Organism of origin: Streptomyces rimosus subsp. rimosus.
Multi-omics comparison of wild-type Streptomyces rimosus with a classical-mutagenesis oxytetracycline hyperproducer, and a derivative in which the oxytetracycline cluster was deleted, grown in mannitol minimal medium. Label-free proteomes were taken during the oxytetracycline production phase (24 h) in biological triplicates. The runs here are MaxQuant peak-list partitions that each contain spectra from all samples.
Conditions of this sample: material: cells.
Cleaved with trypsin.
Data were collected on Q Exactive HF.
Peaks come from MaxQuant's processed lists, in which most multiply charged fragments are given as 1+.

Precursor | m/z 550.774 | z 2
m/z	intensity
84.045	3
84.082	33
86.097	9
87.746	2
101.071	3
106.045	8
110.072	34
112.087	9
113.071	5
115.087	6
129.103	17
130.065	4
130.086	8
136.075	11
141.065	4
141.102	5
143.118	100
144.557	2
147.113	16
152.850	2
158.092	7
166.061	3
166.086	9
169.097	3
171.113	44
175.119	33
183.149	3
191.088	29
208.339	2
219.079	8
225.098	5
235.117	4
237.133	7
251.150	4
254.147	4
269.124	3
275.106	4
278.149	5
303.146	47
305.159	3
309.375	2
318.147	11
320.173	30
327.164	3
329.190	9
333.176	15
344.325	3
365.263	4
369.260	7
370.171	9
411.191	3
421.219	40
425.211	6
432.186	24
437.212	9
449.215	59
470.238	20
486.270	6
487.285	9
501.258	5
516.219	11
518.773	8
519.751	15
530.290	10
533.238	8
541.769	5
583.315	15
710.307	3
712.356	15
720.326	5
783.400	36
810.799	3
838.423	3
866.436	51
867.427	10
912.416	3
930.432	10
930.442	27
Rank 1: AVM[+15.9949]AELHGEK [secure]
Mods: oxidation on M3; Molecular formula: C46H77N13O16S; Theoretical neutral mass: 1099.5332 Da; Backbone bonds with an ion: 7 of 9; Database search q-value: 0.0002; Protein match: Transcription termination/antitermination protein NusA (nusA, A0ABY3Z2B0); Taxon: Streptomyces rimosus; Order taken from the database: A1-V2, G8-E9
Assigned peaks: 84.045 Imm-E-H2O, 84.082 Imm-K-NH3, 86.097 Imm-L/I, 110.072 Imm-H, 129.103 y1-H2O, 130.086 y1-NH3, 143.118 a2, 147.113 y1, 171.113 b2, 254.147 b3-CH4SO, 318.147 b3, 333.176 y3, 437.212 int. ELHG, 470.238 y4, 518.773 parent-CH4SO++, 541.769 parent-H2O++, 583.315 y5, 712.356 y6, 783.400 y7, 866.436 y8-CH4SO, 912.416 y8-H2O, 930.432 y8